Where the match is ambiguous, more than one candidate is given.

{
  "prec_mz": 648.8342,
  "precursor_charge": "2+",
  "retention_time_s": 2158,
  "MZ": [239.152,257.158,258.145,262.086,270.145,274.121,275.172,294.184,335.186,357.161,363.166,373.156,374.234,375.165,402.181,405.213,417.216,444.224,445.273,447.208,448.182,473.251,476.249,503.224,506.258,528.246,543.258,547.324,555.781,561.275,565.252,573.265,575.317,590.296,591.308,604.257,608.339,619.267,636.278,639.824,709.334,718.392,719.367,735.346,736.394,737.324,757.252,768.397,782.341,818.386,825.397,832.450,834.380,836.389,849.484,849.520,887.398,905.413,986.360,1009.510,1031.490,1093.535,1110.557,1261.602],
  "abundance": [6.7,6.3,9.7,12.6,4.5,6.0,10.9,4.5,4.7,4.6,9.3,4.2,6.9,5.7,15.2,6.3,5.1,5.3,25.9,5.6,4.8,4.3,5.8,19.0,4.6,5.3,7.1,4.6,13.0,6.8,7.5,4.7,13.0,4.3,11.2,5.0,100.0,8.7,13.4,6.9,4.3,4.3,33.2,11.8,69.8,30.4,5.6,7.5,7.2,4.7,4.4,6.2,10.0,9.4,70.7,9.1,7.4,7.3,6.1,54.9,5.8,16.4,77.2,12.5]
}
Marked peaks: 275.172 y2 +QK; 374.234 y3 +V; 445.273 y4 +A; 608.339 y5 +Y; 736.394 y6 +Q; 849.484 y7 +L; 1009.510 y8 +C[Carbamidomethyl]; 1110.557 y9 +T; 555.781 y9²⁺; 448.182 b4; 561.275 b5 +L; 257.158 y2-H2O; 258.145 y2-NH3; 591.308 y5-NH3; 719.367 y6-NH3; 832.450 y7-NH3; 1093.535 y9-NH3; 270.145 b3-H2O; 543.258 b5-H2O; 834.380 b7-H2O; 905.413 b8-H2O; 639.824 precursor-H2O²⁺; 262.086 int TC[Carbamidomethyl]; 274.121 int C[Carbamidomethyl]L; 363.166 int QYA; 402.181 int C[Carbamidomethyl]LQ; 405.213 int LQY; 476.249 int LQYA; 503.224 int TC[Carbamidomethyl]LQ
Proposed sequence: SVTC[Carbamidomethyl]LQYAVQK
Assignment confidence: firm
PTMs: carbamidomethylation on C4; Elemental formula: C56H93N15O18S; Mass error: -0.4 ppm; Matched intensity: 72%; Cleavages seen: 8 of 10; Observed mass: 1295.654 Da; Residues whose order the peaks leave open: S1-V2, Q10-K11

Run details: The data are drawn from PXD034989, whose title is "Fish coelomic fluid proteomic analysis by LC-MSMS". Proteins were proteolysed with trypsin. The instrument in this experiment was timsTOF Pro.